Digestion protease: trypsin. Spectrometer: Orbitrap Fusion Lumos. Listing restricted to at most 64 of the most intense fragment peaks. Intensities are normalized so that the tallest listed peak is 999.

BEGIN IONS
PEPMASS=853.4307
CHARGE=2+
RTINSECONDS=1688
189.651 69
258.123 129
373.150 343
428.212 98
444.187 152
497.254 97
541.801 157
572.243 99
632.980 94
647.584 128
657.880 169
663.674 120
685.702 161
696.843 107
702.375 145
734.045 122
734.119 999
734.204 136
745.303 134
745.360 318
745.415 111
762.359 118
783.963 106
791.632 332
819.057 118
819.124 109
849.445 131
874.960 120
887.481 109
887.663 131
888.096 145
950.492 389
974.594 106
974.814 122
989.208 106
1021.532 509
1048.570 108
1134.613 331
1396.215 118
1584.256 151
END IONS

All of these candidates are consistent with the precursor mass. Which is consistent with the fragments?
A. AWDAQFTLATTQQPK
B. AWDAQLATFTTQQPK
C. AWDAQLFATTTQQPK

Answer: B

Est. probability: 99%
Labelled peaks: y9+ 1021.532; y8+ 950.492; b3+ 373.150; y10+ 1134.613; b4+ 444.187; y6+ 702.375; y7+ 849.445; b2+ 258.123; b5+ 572.243; DAQL internal 428.212